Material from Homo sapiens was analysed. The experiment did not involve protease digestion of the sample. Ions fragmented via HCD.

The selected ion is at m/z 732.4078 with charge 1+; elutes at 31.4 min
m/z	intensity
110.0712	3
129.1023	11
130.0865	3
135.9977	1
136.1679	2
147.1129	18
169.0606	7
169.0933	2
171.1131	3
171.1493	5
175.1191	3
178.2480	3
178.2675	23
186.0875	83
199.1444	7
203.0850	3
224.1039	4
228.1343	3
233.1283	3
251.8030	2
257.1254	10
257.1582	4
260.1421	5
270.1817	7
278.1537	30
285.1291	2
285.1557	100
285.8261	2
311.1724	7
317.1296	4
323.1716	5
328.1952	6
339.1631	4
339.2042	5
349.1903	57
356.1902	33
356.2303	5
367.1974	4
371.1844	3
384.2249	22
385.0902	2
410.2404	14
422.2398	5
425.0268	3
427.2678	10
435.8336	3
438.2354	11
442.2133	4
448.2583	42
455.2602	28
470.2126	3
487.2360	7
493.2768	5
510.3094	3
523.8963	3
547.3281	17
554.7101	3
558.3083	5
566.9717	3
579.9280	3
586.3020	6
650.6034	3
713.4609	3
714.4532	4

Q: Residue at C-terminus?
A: Lysine, i.e. K.

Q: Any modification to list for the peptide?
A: No, none.

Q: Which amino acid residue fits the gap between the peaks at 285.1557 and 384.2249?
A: Peak-to-peak difference 99.0692; matches valine (V), residue mass 99.0684.

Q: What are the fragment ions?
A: y1 +K 147.1129; y2 +M 278.1537; y3 +A 349.1903; y4 +V 448.2583; y5 +V 547.3281; b2 +GQ 186.0875; b3 +V 285.1557; b4 +V 384.2249; b5 +A 455.2602; b6 +M 586.3020; y1-H2O 129.1023; y2-H2O 260.1421; b4-NH3 367.1974; b5-NH3 438.2354; a3 257.1582; a4 356.2303; a5 427.2678; a6 558.3083; int(VA) 171.1131; int(VV-CO) 171.1493; int(VV) 199.1444; int(AM) 203.0850; int(QV) 228.1343; int(VVA) 270.1817

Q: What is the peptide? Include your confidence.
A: {"GQVVAMK": 0.90}

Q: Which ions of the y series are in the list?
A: y1, y2, y3, y4 and y5.

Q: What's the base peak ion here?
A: It is b3 at m/z 285.1557: the first 3 residues (GQV), charge 1+.

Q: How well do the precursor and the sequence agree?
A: The calculated m/z equals 732.4073; accordingly, the error equals +0.7 ppm.